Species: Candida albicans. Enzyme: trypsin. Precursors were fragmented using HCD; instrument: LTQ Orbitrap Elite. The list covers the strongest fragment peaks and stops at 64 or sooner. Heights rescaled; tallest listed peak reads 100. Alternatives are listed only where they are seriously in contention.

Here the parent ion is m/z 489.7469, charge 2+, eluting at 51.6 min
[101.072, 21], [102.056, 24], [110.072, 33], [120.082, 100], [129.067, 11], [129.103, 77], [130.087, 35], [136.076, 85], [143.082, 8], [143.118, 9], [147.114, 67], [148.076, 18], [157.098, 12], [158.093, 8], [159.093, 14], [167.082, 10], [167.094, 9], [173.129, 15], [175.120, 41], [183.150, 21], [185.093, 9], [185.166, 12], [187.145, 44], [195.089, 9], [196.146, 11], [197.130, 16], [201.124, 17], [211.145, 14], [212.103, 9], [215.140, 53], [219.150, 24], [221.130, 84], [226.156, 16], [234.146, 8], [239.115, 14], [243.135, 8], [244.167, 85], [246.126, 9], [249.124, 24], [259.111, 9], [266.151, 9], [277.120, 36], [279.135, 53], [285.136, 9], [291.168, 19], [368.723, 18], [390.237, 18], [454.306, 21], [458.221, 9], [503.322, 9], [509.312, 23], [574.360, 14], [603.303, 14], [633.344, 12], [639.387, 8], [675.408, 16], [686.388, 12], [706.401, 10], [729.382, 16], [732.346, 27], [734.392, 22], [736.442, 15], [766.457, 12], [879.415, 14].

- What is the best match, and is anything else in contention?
  VFEQNWR (confident, 98%)

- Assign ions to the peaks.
  101.07 imm. Q; 102.06 imm. E; 120.08 imm. F; 158.09 y1-NH3; 159.09 imm. W; 175.12 y1; 219.15 a2; 458.22 y3-NH3; 603.30 y4; 732.35 y5; 879.42 y6